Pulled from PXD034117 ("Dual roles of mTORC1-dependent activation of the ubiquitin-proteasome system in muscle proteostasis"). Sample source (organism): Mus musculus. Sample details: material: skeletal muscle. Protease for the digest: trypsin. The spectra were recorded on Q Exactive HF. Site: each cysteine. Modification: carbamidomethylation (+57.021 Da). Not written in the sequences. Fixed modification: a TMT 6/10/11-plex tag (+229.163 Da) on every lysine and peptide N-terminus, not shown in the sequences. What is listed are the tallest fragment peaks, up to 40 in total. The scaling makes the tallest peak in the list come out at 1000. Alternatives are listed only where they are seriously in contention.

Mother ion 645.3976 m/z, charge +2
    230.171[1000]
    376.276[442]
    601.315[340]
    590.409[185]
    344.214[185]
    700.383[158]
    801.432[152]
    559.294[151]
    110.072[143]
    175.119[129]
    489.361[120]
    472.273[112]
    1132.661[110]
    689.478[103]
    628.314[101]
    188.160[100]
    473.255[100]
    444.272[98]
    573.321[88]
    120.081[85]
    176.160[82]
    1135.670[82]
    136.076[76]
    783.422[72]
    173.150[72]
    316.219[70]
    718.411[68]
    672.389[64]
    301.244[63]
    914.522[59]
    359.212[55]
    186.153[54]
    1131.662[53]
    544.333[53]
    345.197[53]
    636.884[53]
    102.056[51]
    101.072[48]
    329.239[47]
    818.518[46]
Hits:
* NQEVTIK: confident
Modified residues: only the fixed ones
Monoisotopic mass: 1288.7756 Da
Mass error: +3.9 ppm
Intensity explained: 65%
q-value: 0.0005
Source protein: Homeobox protein cut-like 1 (Cux1, P53564)
Residues: 134-140
Organism: Mus musculus
Residues the ladder does not order: none
Interpreted peaks:
- 101.072: imm(Q)
- 102.056: imm(E)
- 230.171: whole tag
- 316.219: a(1)+
- 344.214: b(1)+
- 376.276: y(1)+
- 472.273: b(2)+
- 489.361: y(2)+
- 573.321: a(3)+
- 590.409: y(3)+
- 601.315: b(3)+
- 636.884: precursor-NH3++
- 672.389: a(4)+
- 689.478: y(4)+
- 700.383: b(4)+
- 783.422: b(5)-H2O+
- 801.432: b(5)+
- 818.518: y(5)+
- 914.522: b(6)+